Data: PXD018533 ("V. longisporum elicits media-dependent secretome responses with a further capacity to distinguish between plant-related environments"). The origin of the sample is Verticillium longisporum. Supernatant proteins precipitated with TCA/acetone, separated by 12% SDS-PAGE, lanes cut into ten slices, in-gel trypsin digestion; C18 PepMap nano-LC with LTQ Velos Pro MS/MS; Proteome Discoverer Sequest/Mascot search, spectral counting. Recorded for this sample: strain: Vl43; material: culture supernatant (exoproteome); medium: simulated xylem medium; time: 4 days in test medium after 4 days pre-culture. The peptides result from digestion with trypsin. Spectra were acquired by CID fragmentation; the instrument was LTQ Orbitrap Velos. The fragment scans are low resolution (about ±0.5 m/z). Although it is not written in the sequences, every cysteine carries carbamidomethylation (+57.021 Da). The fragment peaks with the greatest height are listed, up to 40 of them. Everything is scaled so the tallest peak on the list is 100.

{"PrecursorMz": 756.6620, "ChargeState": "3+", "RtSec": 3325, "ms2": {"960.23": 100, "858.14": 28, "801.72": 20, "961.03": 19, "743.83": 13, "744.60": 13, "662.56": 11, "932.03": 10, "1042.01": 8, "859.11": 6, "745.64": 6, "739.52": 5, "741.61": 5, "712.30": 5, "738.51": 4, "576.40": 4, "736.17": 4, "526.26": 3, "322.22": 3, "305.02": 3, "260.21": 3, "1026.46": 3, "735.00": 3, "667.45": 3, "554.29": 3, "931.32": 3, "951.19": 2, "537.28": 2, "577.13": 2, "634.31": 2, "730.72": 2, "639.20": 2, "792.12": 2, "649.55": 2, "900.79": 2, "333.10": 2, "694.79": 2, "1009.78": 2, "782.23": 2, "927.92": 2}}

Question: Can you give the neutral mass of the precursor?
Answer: Applying (m/z − 1.00728) × 3 yields 2266.964 Da.

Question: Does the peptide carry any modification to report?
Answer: Yes: oxidation on M11.

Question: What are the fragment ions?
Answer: {"576.40": "y9++", "662.56": "y11++", "743.83": "y12++", "858.14": "y14++", "960.23": "y16++", "554.29": "b4", "735.00": "y12-H2O++", "951.19": "y16-H2O++", "322.22": "a2", "801.72": "y13++ or b13++"}

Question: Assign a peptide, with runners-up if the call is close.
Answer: WYGFLDYGDVM[Oxidation]HTYDVDR
Assignment confidence: 99%
Runners-up: none close

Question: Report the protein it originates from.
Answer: Major facilitator superfamily (MFS) profile domain-containing protein (BN1708_012037, A0A0G4L5Q2), residues 1020 to 1037; the same sequence is also encoded elsewhere (other genes: 1).

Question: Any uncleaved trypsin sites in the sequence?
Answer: Missed sites: 0.

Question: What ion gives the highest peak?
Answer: Identity of m/z 960.23: y16++ - the last 16 residues (GFLDYGDVMHTYDVDR), charge 2+.

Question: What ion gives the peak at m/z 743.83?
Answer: That's y12++ at m/z 743.83, in other words the last 12 residues (YGDVMHTYDVDR), charge 2+.